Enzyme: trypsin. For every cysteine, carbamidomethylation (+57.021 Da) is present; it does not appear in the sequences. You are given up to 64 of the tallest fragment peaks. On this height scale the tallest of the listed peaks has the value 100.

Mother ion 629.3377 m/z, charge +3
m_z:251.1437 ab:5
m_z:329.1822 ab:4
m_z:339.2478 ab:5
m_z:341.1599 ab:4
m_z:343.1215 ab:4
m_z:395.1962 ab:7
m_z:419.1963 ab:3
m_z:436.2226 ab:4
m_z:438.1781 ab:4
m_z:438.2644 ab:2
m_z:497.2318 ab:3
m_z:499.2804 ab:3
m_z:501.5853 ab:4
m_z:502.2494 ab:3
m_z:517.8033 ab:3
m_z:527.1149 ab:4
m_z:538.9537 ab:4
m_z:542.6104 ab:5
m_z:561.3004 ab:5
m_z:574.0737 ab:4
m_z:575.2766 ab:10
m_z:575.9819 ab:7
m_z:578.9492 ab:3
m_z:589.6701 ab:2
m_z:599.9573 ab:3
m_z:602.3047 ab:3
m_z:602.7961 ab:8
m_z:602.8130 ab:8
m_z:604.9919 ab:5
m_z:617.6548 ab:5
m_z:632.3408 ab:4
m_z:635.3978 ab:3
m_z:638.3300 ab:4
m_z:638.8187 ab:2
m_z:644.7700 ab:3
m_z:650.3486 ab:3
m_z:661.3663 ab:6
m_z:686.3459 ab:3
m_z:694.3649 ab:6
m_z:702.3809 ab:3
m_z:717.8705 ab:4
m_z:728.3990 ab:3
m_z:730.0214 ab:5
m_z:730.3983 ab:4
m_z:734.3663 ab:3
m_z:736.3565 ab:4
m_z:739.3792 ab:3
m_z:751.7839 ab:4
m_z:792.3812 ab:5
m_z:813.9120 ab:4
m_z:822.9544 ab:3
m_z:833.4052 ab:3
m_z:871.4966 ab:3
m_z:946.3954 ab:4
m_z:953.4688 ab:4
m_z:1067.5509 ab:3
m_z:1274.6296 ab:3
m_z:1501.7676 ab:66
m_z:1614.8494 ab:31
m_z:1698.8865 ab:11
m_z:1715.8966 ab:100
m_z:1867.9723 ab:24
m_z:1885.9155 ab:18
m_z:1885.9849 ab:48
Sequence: GITINIAHIEYQTEKR
Probability correct: 0.98
Close rivals: none in contention
Formula: C83H136N24O26 | Intensity explained: 42% | Bonds covered: 7 of 15 | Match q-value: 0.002 | Measured neutral mass: 1884.991 Da
Peak identities:
  953.4688 y7
  602.3047 y9++
  1274.6296 y10
  694.3649 y11++
  1501.7676 y12
  1614.8494 y13
  538.9537 y13+++
  1715.8966 y14
  499.2804 b5
  329.1822 TIN internal